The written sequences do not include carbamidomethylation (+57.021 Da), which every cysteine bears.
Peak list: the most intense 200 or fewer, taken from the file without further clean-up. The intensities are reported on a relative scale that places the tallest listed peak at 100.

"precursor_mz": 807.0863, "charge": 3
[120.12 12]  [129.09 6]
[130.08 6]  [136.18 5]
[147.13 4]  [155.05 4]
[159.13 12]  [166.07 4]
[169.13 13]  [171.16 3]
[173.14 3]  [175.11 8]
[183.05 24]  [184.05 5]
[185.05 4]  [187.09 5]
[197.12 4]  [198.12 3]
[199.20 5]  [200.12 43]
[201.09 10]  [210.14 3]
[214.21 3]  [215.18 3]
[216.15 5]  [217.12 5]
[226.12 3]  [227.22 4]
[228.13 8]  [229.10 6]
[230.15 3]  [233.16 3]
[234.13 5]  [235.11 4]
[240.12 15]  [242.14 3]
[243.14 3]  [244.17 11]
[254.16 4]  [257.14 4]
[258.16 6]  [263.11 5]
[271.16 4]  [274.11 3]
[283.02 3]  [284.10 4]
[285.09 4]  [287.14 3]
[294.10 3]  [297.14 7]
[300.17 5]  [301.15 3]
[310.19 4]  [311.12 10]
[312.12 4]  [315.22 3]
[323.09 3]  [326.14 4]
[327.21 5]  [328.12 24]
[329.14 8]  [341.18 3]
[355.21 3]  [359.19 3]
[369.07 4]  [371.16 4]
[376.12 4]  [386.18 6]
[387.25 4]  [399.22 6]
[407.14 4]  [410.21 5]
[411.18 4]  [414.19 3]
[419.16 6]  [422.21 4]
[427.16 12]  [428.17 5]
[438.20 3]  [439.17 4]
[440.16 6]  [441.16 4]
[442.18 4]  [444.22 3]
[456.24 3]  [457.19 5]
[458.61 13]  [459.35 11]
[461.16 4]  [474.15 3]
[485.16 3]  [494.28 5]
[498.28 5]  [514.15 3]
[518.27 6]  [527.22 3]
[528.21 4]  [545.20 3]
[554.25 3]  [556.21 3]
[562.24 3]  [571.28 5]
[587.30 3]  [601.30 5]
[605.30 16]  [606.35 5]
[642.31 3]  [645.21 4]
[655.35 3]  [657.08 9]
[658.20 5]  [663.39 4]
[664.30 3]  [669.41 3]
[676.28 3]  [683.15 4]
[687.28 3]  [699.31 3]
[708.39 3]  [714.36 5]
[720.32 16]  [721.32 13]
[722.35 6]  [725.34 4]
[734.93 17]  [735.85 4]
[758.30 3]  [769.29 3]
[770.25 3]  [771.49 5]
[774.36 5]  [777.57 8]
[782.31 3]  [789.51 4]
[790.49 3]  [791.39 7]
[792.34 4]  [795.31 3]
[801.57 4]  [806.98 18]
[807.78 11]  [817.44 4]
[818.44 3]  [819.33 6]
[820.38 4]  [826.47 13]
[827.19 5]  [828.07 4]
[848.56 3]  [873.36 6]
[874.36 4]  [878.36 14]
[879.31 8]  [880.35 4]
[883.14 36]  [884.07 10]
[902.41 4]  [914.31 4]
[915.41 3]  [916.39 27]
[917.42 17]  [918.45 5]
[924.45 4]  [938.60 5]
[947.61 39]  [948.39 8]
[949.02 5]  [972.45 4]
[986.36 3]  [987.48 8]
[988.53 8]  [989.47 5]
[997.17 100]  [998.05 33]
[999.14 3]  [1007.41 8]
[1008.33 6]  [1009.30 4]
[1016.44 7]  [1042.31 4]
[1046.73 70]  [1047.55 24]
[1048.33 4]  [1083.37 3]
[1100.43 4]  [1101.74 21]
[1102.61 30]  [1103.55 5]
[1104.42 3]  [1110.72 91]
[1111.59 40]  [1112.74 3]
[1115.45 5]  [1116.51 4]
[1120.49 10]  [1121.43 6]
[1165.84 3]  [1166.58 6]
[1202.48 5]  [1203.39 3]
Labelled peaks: 175.11: y1; 419.16: y3; 518.27: y4; 605.30: y5; 791.39: y6; 878.36: y7; 1007.41: y8; 1120.49: y9; 826.47: y13++; 883.14: y14++; 947.61: y15++; 997.17: y16++; 1046.73: y17++; 1110.72: y18++; 200.12: b2; 328.12: b3; 427.16: b4; 655.35: b6; 924.45: b8; 1102.61: y9-H2O; 1101.74: y18-H2O++; 183.05: b2-NH3; 311.12: b3-NH3; 159.13: imm(W); 428.17: b4 isotope; 606.35: y5 isotope; 792.34: y6 isotope; 879.31: y7 isotope; 1008.33: y8 isotope; 1121.43: y9 isotope
Interpretation: AQQVVELRPYDIESWSVMIR 0.99
Modifications: none; Monoisotopic mass: 2418.2366 Da; Precursor mass error: +0.2 ppm; Explained intensity: 40%; Bond coverage: 15 of 19; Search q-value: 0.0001; Source protein: Protein suppressor of forked (su(f), P25991); Neutral mass: 2418.237 Da; Residues the ladder does not order: A1-Q2, P9-D11, M18-I19

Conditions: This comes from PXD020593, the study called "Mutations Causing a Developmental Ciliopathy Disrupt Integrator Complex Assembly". The study covers Drosophila melanogaster and Homo sapiens. Sample conditions: strain: S2. The digesting enzyme was trypsin. Spectra from Orbitrap Fusion. Fragment tolerance: 0.5 m/z.